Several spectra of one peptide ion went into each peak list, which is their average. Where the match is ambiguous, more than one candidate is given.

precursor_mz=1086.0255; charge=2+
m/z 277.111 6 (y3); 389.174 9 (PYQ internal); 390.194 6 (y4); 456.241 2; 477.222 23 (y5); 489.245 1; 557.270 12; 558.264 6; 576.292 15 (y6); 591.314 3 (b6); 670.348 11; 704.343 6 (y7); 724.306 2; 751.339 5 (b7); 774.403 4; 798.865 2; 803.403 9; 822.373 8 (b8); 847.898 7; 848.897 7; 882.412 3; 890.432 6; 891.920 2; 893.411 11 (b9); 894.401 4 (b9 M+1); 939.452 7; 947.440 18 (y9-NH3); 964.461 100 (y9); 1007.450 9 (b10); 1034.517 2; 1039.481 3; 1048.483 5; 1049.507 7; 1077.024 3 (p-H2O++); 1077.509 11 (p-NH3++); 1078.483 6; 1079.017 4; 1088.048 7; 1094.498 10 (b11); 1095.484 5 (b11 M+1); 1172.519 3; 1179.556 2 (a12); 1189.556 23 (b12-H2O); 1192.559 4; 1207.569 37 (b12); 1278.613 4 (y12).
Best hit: IVGGYTC(cam)AANSIPYQVSLNSG (confidence 99%)
Molecular formula: C94H147N25O32S; Bond coverage: 12 of 20; Residues whose order the peaks leave open: I1-T6, P13-Y14, N19-G21

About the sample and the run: Sample from Zea mays. The method of fragmentation was CID.